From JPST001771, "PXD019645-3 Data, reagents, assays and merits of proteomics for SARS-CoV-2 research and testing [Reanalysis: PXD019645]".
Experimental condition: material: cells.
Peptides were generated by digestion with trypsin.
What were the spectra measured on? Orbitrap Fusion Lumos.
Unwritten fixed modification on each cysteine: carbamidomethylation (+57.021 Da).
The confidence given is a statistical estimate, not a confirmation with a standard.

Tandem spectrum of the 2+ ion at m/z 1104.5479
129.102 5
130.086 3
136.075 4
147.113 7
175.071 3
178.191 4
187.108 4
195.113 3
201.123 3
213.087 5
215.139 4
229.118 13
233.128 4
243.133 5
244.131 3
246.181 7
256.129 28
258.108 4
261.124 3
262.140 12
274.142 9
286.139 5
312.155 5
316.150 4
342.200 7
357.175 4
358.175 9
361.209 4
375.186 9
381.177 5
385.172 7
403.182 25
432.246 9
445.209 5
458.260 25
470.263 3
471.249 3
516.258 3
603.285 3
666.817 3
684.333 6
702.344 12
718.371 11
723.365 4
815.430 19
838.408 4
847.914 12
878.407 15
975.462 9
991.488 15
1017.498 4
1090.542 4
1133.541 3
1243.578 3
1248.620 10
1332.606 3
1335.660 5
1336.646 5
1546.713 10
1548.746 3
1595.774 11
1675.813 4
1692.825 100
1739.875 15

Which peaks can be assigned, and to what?
y1-H2O = 129.102, y1-NH3 = 130.086, Imm-Y = 136.075, y1 = 147.113, b2 = 175.071, internal-SV = 187.108, internal-PP = 195.113, internal-TV = 201.123, internal-EL-CO = 215.139, internal-VE = 229.118, internal-PY-CO = 233.128, internal-EL = 243.133, y2-H2O = 244.131, b3-H2O = 256.129, internal-PY = 261.124, y2 = 262.140, b3 = 274.142, internal-AVD = 286.139, internal-SVE = 316.150, internal-VEL = 342.200, internal-PPY = 358.175, y3 = 361.209, a4 = 375.186, b4-H2O = 385.172, b4 = 403.182, y4 = 432.246, internal-PPYS = 445.209, b5 = 516.258, y7 = 718.371, y16-NH3(2+) = 838.408, y8 = 878.407, y9 = 991.488, b10 = 1017.498, y10 = 1090.542, y12 = 1248.620, y13 = 1335.660, y15 = 1595.774, y16-NH3 = 1675.813, y16 = 1692.825

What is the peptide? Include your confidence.
SSVELPPYSGTVLCGTQAVDK (0.99)